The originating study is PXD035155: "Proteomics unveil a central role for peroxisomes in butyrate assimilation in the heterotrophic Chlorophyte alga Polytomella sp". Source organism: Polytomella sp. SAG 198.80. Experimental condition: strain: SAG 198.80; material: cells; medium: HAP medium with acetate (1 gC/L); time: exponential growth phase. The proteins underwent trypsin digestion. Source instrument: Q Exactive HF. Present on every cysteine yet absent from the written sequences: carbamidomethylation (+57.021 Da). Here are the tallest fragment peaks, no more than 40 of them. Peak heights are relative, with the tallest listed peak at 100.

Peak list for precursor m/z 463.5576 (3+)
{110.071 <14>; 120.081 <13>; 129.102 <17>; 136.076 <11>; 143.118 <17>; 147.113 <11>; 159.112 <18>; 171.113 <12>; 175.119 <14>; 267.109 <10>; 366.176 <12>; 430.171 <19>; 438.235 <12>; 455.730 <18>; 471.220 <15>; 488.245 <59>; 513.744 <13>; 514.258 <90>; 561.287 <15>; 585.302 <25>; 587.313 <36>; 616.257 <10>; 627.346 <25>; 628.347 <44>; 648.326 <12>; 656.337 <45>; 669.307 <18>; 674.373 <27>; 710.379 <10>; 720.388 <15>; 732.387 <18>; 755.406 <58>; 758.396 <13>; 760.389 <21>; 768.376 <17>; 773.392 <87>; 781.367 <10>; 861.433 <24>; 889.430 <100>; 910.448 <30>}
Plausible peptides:
- SVYEHWVPSER (0.99)
PTMs: none
Formula: C63H89N17O19
Precursor mass error: -0.8 ppm
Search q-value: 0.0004
Precursor neutral mass: 1387.651 Da
Residues whose order the peaks leave open: S1-E4, P8-E10
Annotation: {"110.071": "Imm-H", "136.076": "Imm-Y", "159.112": "a2", "175.119": "y1", "430.171": "internal-YEH", "455.730": "y7++", "471.220": "y4-NH3", "488.245": "y4", "587.313": "y5", "773.392": "y6", "910.448": "y7"}